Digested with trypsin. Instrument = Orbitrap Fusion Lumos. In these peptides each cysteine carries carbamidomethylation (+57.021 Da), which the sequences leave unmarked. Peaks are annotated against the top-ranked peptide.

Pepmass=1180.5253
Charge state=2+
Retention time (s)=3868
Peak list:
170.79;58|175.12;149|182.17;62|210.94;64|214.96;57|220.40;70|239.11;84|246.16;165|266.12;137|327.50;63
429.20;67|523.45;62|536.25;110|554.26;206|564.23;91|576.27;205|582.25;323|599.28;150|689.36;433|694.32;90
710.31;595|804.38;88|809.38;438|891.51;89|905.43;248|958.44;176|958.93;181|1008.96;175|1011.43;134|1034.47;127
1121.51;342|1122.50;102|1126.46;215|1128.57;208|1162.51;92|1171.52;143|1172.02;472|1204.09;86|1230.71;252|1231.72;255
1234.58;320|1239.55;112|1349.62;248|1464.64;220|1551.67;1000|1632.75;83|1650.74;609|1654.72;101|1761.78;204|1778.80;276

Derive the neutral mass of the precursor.
2359.036 Da, i.e. (m/z − 1.00728) × 2.

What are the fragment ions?
ion	m/z
y1 +R	175.12
y2 +A	246.16
y5 +SNE	576.27
y6 +I	689.36
y7 +D	804.38
y8 +T	905.43
y9 +E	1034.47
y10 +S	1121.51
y11 +L	1234.58
y12 +D	1349.62
y13 +D	1464.64
y14 +S	1551.67
y15 +V	1650.74
y16 +Q	1778.80
y17++ +H	958.44
y18++ +T	1008.96
b5	582.25
b6 +Q	710.31
b7 +V	809.38
b9 +SD	1011.43
b10 +D	1126.46
b11 +L	1239.55
y16-NH3	1761.78
b5-H2O	564.23
a5	554.26
precursor-H2O++	1171.52
precursor-NH3++	1172.02
int(TH)	239.11
int(HQ)	266.12

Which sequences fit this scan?
DLDTHQVSDDLSETDISNEAR, near certain, 99%